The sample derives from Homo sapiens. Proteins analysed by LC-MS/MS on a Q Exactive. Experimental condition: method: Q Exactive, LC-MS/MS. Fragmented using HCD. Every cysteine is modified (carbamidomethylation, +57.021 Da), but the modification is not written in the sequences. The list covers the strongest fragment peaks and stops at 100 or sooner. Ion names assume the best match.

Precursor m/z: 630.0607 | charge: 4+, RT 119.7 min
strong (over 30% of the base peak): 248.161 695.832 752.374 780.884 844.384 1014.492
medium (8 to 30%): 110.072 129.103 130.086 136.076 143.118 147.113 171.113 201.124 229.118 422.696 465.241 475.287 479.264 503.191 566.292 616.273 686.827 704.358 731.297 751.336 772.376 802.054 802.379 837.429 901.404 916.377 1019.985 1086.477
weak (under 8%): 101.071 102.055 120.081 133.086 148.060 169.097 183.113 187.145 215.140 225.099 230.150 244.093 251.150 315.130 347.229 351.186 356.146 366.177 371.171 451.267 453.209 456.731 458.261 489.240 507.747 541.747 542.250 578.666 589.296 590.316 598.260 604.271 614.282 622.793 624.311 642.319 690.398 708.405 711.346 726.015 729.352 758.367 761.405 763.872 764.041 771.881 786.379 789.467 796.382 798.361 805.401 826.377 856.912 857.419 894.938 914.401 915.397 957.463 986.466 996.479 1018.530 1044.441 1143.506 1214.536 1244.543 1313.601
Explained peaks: y1 +K 147.11; y2 +T 248.16; y3 +V 347.23; y4 +Q 475.29; y5 +D 590.32; y6 +N 704.36; y7 +T 805.40; y12++ 695.83; y13++ +I 752.37; y14++ +G 780.88; y15++ +L 837.43; y16++ +D 894.94; y18++ +SY 1019.99; y19+++ +H 726.02; y21+++ +DL 802.05; b2 +LD 229.12; b4 +LH 479.26; b5 +S 566.29; b6 +Y 729.35; b7 +D 844.38; b7++ 422.70; b8 +L 957.46; b9 +G 1014.49; b9++ 507.75; b15++ 856.91; y1-H2O 129.10; y1-NH3 130.09; y2-H2O 230.15; y4-NH3 458.26; y11-NH3++ 622.79; y12-H2O++ 686.83; y14-H2O++ 771.88; y14-NH3++ 772.38; b6-H2O 711.35; b7-H2O 826.38; b9-H2O 996.48; a2 201.12; a4 451.27; int. LG-CO 143.12; int. LG 171.11; int. HS 225.10; int. EN 244.09; int. LH 251.15; int. DLH 366.18; int. DLHS 453.21; int. HSYD 503.19; Imm-Q 101.07; Imm-E 102.06; Imm-H 110.07; Imm-Y 136.08; b15++ iso1 857.42
Candidates:
1. LDLHSYDLGIENRDATNDQVTK, 99%
Calculated mass: 2516.2143 Da; Backbone bonds with an ion: 17 of 21; Precursor neutral mass: 2516.214 Da; Order taken from the database: E11-A15